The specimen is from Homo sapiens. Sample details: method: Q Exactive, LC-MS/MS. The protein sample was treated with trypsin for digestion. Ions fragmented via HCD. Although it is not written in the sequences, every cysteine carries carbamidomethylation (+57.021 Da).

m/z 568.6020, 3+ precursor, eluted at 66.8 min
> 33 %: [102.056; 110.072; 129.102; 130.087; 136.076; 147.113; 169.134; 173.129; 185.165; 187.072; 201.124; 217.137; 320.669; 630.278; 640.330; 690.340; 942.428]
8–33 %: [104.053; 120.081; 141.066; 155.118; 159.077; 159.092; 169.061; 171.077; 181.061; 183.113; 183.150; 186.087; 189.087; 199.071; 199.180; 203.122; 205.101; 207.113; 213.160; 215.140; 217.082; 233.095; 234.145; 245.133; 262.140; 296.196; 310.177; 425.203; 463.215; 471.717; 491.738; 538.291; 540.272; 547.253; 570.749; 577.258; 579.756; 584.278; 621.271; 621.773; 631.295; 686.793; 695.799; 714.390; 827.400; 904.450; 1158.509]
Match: LSIMTSEN(deam)HLNNSDK
ID confidence: 99%
Elemental formula: C69H114N20O28S; Theoretical neutral mass: 1702.7832 Da; Mass error: +0.6 ppm; Intensity explained: 58%; Bonds covered: 11 of 14; Protein match: Fermitin family homolog 2 (FERMT2, Q96AC1); Taxon: Homo sapiens; Measured neutral mass: 1702.784 Da
Fragment matches: {"102.056": "Imm-E", "104.053": "Imm-M", "110.072": "Imm-H", "129.102": "y1-H2O", "130.087": "y1-NH3", "147.113": "y1", "171.077": "internal TS-H2O", "173.129": "a2", "183.113": "b2-H2O", "189.087": "internal TS", "199.071": "internal SE-H2O", "201.124": "b2", "205.101": "internal MT-CO", "217.082": "internal SE", "217.137": "internal IM-CO", "233.095": "internal MT", "245.133": "internal IM", "262.140": "y2", "296.196": "b3-H2O", "463.215": "y4", "471.717": "y8++", "570.749": "y10-H2O++", "577.258": "y5", "579.756": "y10++", "621.271": "y11-H2O++", "621.773": "y11-H2O++ iso1", "630.278": "y11++", "686.793": "y12-H2O++", "690.340": "y6", "695.799": "y12++", "827.400": "y7", "942.428": "y8", "1158.509": "y10"}